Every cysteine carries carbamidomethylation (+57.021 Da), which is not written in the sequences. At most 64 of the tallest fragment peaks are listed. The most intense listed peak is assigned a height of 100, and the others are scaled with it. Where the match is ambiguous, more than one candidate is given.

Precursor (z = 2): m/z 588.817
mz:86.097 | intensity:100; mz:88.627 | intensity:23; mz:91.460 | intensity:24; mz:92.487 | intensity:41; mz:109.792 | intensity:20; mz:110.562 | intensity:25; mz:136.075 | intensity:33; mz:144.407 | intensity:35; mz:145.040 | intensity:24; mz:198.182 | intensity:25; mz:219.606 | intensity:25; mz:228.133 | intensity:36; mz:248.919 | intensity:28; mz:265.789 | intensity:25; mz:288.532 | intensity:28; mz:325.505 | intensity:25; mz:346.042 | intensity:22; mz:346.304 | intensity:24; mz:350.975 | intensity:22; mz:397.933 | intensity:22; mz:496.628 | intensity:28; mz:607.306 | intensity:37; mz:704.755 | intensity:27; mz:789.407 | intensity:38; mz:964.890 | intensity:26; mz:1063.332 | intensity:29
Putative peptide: INLTQPDFTK
Estimated probability: 60%
Not ruled out: something unlisted - 40%
Fragment ions: 86.097 is imm(L/I), 228.133 is b2, 607.306 is y5

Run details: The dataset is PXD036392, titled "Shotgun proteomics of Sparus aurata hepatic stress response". Sample origin: Sparus aurata. Digestion protease: trypsin. Mass spectrometer: Q Exactive.